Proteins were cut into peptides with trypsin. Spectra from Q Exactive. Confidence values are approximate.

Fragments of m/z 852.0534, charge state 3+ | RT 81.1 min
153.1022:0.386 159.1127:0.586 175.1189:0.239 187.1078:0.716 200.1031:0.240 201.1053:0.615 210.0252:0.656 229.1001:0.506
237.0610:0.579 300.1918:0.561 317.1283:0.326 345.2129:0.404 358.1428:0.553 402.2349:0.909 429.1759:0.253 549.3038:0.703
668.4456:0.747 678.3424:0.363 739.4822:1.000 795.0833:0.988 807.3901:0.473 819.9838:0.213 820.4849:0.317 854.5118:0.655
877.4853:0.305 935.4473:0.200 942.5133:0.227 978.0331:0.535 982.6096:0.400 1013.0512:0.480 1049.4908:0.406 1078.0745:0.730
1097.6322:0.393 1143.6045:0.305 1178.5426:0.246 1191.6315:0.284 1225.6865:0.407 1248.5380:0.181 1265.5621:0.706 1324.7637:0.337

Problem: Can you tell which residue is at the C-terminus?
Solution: K, lysine.

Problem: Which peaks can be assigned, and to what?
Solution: y3 = 345.2129; y4 = 402.2349; y5 = 549.3038; y6 = 678.3424; y7 = 807.3901; y8 = 935.4473; y9 = 1049.4908; y10 = 1178.5426; y11 = 1265.5621; b2 = 187.1078; b3 = 300.1918; y11-NH3 = 1248.5380; a2 = 159.1127; int(C[Carbamidomethyl]GV) = 317.1283

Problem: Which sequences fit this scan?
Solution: SVIMC[Carbamidomethyl]GVAQEDVSENQEEFGPTK (99%)
Looks chimeric with: GLPMEAAEDKSVVQDKDAPLAVLR, 3+, precursor 851.45. Ions: y1 = 175.1189; y6 = 668.4456; y7 = 739.4822; y8 = 854.5118; y9 = 982.6096; y10 = 1097.6322; y11 = 1225.6865; y12 = 1324.7637